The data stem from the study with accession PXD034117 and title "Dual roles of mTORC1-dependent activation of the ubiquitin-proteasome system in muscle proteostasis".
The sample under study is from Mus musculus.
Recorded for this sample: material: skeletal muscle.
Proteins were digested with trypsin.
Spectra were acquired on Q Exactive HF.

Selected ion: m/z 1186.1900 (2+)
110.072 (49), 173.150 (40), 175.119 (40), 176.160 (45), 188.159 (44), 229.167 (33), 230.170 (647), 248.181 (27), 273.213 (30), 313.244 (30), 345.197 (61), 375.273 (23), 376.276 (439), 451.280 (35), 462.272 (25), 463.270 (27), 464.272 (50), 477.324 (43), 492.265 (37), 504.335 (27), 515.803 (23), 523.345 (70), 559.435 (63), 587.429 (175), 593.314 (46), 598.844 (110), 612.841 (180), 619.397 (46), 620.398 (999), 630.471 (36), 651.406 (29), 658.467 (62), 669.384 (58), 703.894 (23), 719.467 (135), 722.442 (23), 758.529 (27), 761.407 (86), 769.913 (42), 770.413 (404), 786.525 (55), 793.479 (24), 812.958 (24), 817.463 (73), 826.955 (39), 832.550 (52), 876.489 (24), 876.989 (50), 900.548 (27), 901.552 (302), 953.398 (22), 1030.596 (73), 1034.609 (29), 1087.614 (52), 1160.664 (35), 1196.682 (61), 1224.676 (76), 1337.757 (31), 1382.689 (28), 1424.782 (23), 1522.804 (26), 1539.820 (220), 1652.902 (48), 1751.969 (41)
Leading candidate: [+229.1629]-K[+229.1629]AQDEGHLSDIVPFK[+229.1629]
Assignment confidence: 99%
Close rivals: none in contention
Formula: C99[13C]12H178N23[15N]3O30; Explained intensity: 79%; Bond coverage: 14 of 14; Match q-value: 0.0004; Protein match: Trifunctional enzyme subunit beta, mitochondrial (Hadhb, Q99JY0); Neutral mass: 2370.365 Da; Residues whose order the peaks leave open: none
Fragment assignments:
110.072 49 Imm-H
173.150 40 none
175.119 40 none
176.160 45 none
188.159 44 none
229.167 33 none
230.170 647 whole tag
248.181 27 none
273.213 30 none
313.244 30 none
345.197 61 none
375.273 23 none
376.276 439 y1+
451.280 35 none
462.272 25 none
463.270 27 none
464.272 50 none
477.324 43 none
492.265 37 none
504.335 27 none
515.803 23 none
523.345 70 y2+
559.435 63 a1+
587.429 175 b1+
593.314 46 none
598.844 110 none
612.841 180 b7++
619.397 46 none
620.398 999 y3+
630.471 36 a2+
651.406 29 none
658.467 62 b2+
669.384 58 b8++
703.894 23 b9-H2O++
719.467 135 y4+
722.442 23 none
758.529 27 a3+
761.407 86 b10-H2O++
769.913 42 none
770.413 404 b10++
786.525 55 b3+
793.479 24 none
812.958 24 none
817.463 73 none
826.955 39 b11++
832.550 52 y5+
876.489 24 b12++
876.989 50 none
900.548 27 none
901.552 302 b4+
953.398 22 none
1030.596 73 b5+
1034.609 29 y7+
1087.614 52 b6+
1160.664 35 none
1196.682 61 a7+
1224.676 76 b7+
1337.757 31 b8+
1382.689 28 none
1424.782 23 b9+
1522.804 26 b10-NH3+
1539.820 220 b10+
1652.902 48 b11+
1751.969 41 b12+